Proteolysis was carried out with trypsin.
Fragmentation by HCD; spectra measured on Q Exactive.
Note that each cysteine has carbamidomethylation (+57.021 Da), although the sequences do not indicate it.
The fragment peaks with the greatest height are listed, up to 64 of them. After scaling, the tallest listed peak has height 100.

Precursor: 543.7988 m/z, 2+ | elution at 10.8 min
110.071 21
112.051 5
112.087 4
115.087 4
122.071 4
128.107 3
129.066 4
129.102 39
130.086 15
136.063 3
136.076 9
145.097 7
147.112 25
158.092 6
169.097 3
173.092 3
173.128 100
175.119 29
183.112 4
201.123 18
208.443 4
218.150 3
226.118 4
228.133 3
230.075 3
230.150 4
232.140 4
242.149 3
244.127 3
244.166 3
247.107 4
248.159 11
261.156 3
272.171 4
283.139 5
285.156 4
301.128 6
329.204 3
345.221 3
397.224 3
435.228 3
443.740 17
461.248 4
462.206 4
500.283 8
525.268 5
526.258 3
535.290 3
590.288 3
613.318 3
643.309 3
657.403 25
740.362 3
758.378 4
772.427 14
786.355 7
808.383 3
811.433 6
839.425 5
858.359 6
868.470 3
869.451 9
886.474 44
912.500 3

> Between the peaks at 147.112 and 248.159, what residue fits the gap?
The gap equals 101.047 and corresponds to threonine (T), which has a residue mass of 101.048.

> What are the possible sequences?
SLNDGRPVTK
Confidence in the match: very strong

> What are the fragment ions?
173.13	a2
886.47	y8
129.10	y1-H2O
147.11	y1
657.40	y6
201.12	b2
443.74	y8^2+
130.09	y1-NH3
772.43	y7
248.16	y2
869.45	y8-NH3
500.28	y9^2+
839.43	b8
112.09	imm. R-NH3
230.15	y2-H2O
183.11	b2-H2O
228.13	LN internal
740.36	b7
868.47	y8-H2O
535.29	precursor-NH3^2+
643.31	b6
230.08	ND internal
329.20	y6^2+
435.23	y8-NH3^2+

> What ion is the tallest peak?
Peak m/z 173.128 -> a2: the first 2 residues (SL), charge 1+, minus CO.

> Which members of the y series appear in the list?
y1, y2, y6, y7, y8 and y9.

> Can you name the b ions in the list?
b2, b6, b7 and b8.

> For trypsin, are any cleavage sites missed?
Missed cleavages: none.